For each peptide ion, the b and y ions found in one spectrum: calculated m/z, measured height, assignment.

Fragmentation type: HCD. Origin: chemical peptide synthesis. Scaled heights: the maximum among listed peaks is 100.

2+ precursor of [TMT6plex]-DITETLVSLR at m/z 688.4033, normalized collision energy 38
#1 (175.119 | 100) [y1+]
#2 (288.203 | 9) [y2+]
#3 (345.197 | 100) [b1+]
#4 (375.235 | 11) [y3+]
#5 (458.281 | 37) [b2+]
#6 (474.303 | 14) [y4+]
#7 (516.308 | 2) [y9++]
#8 (559.329 | 21) [b3+]
#9 (587.388 | 10) [y5+]
#10 (789.419 | 74) [b5+]
#11 (817.478 | 10) [y7+]
#12 (902.503 | 57) [b6+]
#13 (918.525 | 31) [y8+]
#14 (1001.572 | 21) [b7+]
#15 (1031.609 | 53) [y9+]
#16 (1088.604 | 17) [b8+]
#17 (1201.688 | 9) [b9+]

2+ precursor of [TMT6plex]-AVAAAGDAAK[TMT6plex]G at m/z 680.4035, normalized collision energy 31
#1 (301.207 | 60) [b1+]
#2 (400.276 | 71) [b2+]
#3 (433.297 | 24) [y2+]
#4 (471.313 | 57) [b3+]
#5 (542.350 | 46) [b4+]
#6 (575.371 | 100) [y4+]
#7 (613.387 | 38) [b5+]
#8 (642.887 | 52) [b10++]
#9 (747.420 | 46) [y6+]
#10 (785.435 | 82) [b7+]
#11 (818.457 | 34) [y7+]
#12 (889.494 | 49) [y8+]
#13 (960.531 | 43) [y9+]
#14 (1059.600 | 32) [y10+]

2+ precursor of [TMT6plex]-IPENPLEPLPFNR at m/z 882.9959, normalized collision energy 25
#1 (343.254 | 100) [b1+]
#2 (711.872 | 11) [y12++]
#3 (743.420 | 22) [y6+]
#4 (1022.572 | 11) [b7+]
#5 (1422.738 | 44) [y12+]

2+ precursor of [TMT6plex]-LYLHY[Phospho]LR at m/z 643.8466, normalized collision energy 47
#1 (175.119 | 76) [y1+]
#2 (288.203 | 16) [y2+]
#3 (343.254 | 74) [b1+]
#4 (378.734 | 10) [b4++]
#5 (506.318 | 100) [b2+]
#6 (531.233 | 15) [y3+]
#7 (619.402 | 83) [b3+]
#8 (668.292 | 12) [y4+]
#9 (756.461 | 7) [b4+]
#10 (781.376 | 10) [y5+]
#11 (944.439 | 7) [y6+]

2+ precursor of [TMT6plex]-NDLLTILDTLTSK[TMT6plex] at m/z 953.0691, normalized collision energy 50
#1 (344.213 | 18) [b1+]
#2 (376.276 | 6) [y1+]
#3 (459.240 | 100) [b2+]
#4 (463.308 | 5) [y2+]
#5 (564.355 | 3) [y3+]
#6 (572.324 | 25) [b3+]
#7 (677.440 | 1) [y4+]
#8 (685.408 | 12) [b4+]
#9 (786.456 | 5) [b5+]

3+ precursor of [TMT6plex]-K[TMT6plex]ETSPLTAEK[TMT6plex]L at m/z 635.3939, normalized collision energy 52
#1 (132.102 | 3) [y1+]
#2 (294.218 | 30) [b1++]
#3 (358.739 | 100) [b2++]
#4 (409.263 | 63) [b3++]
#5 (452.779 | 60) [b4++]
#6 (489.360 | 45) [y2+]
#7 (500.816 | 3) [y7++]
#8 (501.305 | 9) [b5++]
#9 (557.847 | 18) [b6++]
#10 (587.428 | 30) [b1+]
#11 (608.371 | 5) [b7++]
#12 (618.402 | 21) [y3+]
#13 (643.890 | 1) [b8++]
#14 (689.440 | 22) [y4+]
#15 (716.471 | 23) [b2+]
#16 (790.487 | 21) [y5+]
#17 (817.518 | 13) [b3+]
#18 (903.571 | 4) [y6+]
#19 (904.550 | 14) [b4+]
#20 (1000.624 | 4) [y7+]
#21 (1001.603 | 4) [b5+]
#22 (1087.656 | 3) [y8+]
#23 (1114.687 | 3) [b6+]

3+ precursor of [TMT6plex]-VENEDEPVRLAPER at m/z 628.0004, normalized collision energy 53
#1 (175.119 | 100) [y1+]
#2 (304.162 | 5) [y2+]
#3 (329.239 | 43) [b1+]
#4 (401.214 | 20) [y3+]
#5 (458.281 | 34) [b2+]
#6 (469.283 | 5) [y8++]
#7 (472.251 | 15) [y4+]
#8 (533.804 | 1) [y9++]
#9 (572.324 | 20) [b3+]
#10 (585.336 | 12) [y5+]
#11 (701.367 | 7) [b4+]
#12 (816.394 | 17) [b5+]
#13 (945.436 | 4) [b6+]

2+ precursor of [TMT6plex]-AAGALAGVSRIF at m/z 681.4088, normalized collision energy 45
#1 (166.086 | 5) [y1+]
#2 (279.170 | 9) [y2+]
#3 (301.207 | 79) [b1+]
#4 (372.244 | 58) [b2+]
#5 (429.266 | 9) [b3+]
#6 (435.271 | 9) [y3+]
#7 (500.303 | 71) [b4+]
#8 (522.303 | 9) [y4+]
#9 (542.327 | 53) [b10++]
#10 (598.869 | 3) [b11++]
#11 (613.387 | 77) [b5+]
#12 (621.372 | 4) [y5+]
#13 (678.393 | 13) [y6+]
#14 (684.424 | 47) [b6+]
#15 (741.446 | 100) [b7+]
#16 (749.430 | 16) [y7+]
#17 (840.514 | 22) [b8+]
#18 (862.515 | 11) [y8+]
#19 (927.546 | 12) [b9+]
#20 (990.573 | 22) [y10+]
#21 (1061.610 | 34) [y11+]

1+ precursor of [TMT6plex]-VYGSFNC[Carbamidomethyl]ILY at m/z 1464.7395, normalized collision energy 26
#1 (329.239 | 11) [b1+]
#2 (492.302 | 14) [b2+]
#3 (549.323 | 7) [b3+]
#4 (636.355 | 13) [b4+]
#5 (783.424 | 18) [b5+]
#6 (897.467 | 21) [b6+]
#7 (1057.497 | 50) [b7+]
#8 (1136.508 | 11) [y9+]
#9 (1170.582 | 88) [b8+]
#10 (1283.666 | 100) [b9+]

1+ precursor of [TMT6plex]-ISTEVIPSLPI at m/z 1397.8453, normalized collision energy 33
#1 (229.155 | 8) [y2+]
#2 (342.239 | 1) [y3+]
#3 (343.254 | 8) [b1+]
#4 (430.286 | 5) [b2+]
#5 (526.324 | 3) [y5+]
#6 (531.334 | 5) [b3+]
#7 (639.408 | 1) [y6+]
#8 (660.377 | 52) [b4+]
#9 (759.445 | 100) [b5+]
#10 (872.529 | 93) [b6+]
#11 (969.582 | 2) [b7+]
#12 (1056.614 | 11) [b8+]
#13 (1169.698 | 8) [b9+]

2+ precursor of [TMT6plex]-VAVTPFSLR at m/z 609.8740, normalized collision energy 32
#1 (175.119 | 58) [y1+]
#2 (288.203 | 3) [y2+]
#3 (329.239 | 42) [b1+]
#4 (375.235 | 4) [y3+]
#5 (400.276 | 28) [b2+]
#6 (499.344 | 34) [b3+]
#7 (600.392 | 91) [b4+]
#8 (619.356 | 24) [y5+]
#9 (720.404 | 25) [y6+]
#10 (819.472 | 31) [y7+]
#11 (844.513 | 26) [b6+]
#12 (890.509 | 100) [y8+]
#13 (931.545 | 38) [b7+]
#14 (1044.629 | 21) [b8+]